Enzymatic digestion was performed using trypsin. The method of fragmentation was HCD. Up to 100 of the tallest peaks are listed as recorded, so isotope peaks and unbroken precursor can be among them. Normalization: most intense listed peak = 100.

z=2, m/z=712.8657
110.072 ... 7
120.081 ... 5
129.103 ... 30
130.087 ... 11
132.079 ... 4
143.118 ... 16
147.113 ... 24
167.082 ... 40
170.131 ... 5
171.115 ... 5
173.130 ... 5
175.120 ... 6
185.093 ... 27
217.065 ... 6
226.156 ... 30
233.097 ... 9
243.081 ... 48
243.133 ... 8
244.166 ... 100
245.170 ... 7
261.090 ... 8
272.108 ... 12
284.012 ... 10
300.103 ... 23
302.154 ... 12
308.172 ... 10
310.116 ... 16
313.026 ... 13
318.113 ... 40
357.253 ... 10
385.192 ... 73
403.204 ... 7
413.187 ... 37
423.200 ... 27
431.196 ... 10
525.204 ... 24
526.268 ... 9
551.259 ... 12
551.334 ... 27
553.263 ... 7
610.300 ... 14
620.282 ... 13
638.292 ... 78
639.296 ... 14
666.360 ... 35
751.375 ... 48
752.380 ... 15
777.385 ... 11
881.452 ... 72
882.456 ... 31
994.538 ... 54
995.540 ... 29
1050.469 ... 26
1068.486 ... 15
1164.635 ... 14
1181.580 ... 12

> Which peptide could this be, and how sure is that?
EMGLLSQN[Deamidated]GHIPK
Certainty: confident, 99%

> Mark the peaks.
| m/z | ion |
|---|---|
| 147.113 | y1 +K |
| 244.166 | y2 +P |
| 357.253 | y3 +I |
| 551.334 | y5 +GH |
| 666.360 | y6 +N[Deamidated] |
| 881.452 | y8 +SQ |
| 994.538 | y9 +L |
| 1164.635 | y11 +GL |
| 261.090 | b2 +EM |
| 318.113 | b3 +G |
| 431.196 | b4 +L |
| 1068.486 | b10 |
| 1181.580 | b11 +I |
| 129.103 | y1-H2O |
| 130.087 | y1-NH3 |
| 226.156 | y2-H2O |
| 777.385 | y7-NH3 |
| 243.081 | b2-H2O |
| 300.103 | b3-H2O |
| 413.187 | b4-H2O |
| 526.268 | b5-H2O |
| 1050.469 | b10-H2O |
| 233.097 | a2 |
| 403.204 | a4 |
| 143.118 | int GL-CO |
| 171.115 | int GL |
| 302.154 | int MGL |
| 308.172 | int GHI |
| 310.116 | int N[Deamidated]GH |
| 423.200 | int N[Deamidated]GHI |
| 110.072 | imm(H) |
| 245.170 | y2 13C |
| 882.456 | y8 13C |
| 995.540 | y9 13C |

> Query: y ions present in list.
y1, y2, y3, y5, y6, y8, y9 and y11.

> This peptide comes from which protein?
Kinesin-like protein KIF18A (KIF18A, Q8NI77), residues 518 to 530.